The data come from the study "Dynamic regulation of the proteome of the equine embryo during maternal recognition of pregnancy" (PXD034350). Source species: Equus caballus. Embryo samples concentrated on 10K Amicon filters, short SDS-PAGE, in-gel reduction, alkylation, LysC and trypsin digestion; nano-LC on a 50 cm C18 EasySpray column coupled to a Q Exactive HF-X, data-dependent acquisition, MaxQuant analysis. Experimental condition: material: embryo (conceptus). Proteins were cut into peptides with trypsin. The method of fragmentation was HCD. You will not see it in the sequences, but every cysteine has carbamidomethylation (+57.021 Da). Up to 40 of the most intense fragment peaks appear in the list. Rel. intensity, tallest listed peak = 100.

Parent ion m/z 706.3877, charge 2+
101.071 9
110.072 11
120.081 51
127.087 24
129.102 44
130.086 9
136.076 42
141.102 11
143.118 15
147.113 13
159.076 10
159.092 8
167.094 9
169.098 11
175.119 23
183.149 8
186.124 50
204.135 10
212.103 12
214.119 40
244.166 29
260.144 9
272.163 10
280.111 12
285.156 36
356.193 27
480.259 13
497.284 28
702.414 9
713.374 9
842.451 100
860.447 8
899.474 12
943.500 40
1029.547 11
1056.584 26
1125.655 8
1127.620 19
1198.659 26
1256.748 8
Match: NVAALTPFTPPQR 99%
Chemical formula: C64H102N18O18 | Theoretical neutral mass: 1410.7619 Da | Error: -0.8 ppm | Share of listed intensity explained: 57% | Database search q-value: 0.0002 | Source protein: MYB binding protein 1a (MYBBP1A, A0A9L0STM6) | Taxon: Equus caballus | Observed mass: 1410.761 Da | Order not fixed by the main ion series: N1-V2, P7-T9, P10-Q12
Assignments:
  101.071 immonium Q
  120.081 immonium F
  175.119 y1
  186.124 a2
  214.119 b2
  285.156 b3
  356.193 b4
  480.259 y4-NH3
  497.284 y4
  842.451 y7
  943.500 y8
  1056.584 y9
  1127.620 y10
  1198.659 y11